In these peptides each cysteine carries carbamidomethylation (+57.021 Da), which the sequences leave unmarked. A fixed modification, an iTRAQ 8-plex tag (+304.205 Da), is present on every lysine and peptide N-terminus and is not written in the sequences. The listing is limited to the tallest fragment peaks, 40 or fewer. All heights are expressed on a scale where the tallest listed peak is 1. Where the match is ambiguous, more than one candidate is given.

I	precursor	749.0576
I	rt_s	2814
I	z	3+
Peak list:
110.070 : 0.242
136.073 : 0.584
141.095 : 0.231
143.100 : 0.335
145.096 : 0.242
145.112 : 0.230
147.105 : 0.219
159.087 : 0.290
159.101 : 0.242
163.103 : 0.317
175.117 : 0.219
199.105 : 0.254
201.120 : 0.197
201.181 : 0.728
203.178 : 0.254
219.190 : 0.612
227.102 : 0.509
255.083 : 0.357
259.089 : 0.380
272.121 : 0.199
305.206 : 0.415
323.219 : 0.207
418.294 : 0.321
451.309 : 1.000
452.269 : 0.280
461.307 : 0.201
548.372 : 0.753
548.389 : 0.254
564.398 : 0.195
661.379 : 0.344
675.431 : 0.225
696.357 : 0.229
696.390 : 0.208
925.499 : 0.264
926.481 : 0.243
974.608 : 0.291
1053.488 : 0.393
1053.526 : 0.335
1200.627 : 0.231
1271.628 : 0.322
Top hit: FEDLDEFAPELSPK
Reliability: 0.90
Chemical formula: C89[13C]14H157N21[15N]2O32
Theoretical neutral mass: 2244.1775 Da
Share of listed intensity explained: 23%
Cleavages seen: 6 of 13
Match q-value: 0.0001
Measured neutral mass: 2244.151 Da
Residues whose order the peaks leave open: F1-D3, L4-D5, F7-A8, P9-S12
Ions assigned: 451.309 y1 | 548.372 y2 | 661.379 y9 2+ | 696.357 b3 | 1053.488 b6 | 1271.628 b8

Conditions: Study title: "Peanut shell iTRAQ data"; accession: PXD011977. The sample is from Arachis hypogaea. Digestion: trypsin. Instrument: TripleTOF 5600.